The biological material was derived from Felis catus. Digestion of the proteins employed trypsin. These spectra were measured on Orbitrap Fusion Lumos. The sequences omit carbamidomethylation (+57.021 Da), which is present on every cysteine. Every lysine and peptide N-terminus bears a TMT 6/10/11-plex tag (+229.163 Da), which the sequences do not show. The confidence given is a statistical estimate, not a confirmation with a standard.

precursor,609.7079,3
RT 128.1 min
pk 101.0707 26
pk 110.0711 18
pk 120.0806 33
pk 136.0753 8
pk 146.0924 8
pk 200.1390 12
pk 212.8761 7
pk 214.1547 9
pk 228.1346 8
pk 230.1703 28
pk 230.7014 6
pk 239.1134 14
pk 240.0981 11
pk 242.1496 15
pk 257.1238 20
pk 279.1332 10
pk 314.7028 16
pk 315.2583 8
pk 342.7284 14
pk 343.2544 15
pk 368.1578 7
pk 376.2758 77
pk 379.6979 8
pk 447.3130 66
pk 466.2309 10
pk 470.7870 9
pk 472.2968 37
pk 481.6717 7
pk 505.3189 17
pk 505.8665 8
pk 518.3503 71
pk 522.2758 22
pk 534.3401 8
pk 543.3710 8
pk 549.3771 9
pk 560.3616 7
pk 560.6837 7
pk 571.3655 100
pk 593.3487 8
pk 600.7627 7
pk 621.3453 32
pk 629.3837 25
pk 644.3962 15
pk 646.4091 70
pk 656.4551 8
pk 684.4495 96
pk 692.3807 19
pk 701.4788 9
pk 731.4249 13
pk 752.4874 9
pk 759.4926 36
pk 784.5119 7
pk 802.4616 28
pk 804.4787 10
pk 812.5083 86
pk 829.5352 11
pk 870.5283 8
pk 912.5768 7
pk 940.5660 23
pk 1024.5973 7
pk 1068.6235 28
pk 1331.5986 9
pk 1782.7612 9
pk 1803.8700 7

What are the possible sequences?
LEVLQQQLQAAK
Confidence in the match: confident, 99%

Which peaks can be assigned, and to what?
b3 at 571.37 | b4 at 684.45 | b5 at 812.51 | y1 at 376.28 | y3 at 518.35 | y4 at 646.41 | y2 at 447.31 | b2 at 472.30 | y5 at 759.49 | intact tag at 230.17 | b7 at 1068.62 | Imm-Q at 101.07 | y4-17 at 629.38 | b6 at 940.57 | int(QQ) at 257.12 | int(LQ) at 242.15 | b1 at 343.25 | int(LQ-28) at 214.15 | a4 at 656.46 | a3 at 543.37 | y6-17 at 870.53 | a1 at 315.26 | a6 at 912.58 | a5 at 784.51

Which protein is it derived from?
Nuclear mitotic apparatus protein 1 N-terminal hook domain-containing protein (NUMA1, A0ABI8A9V2), residues 616 to 627.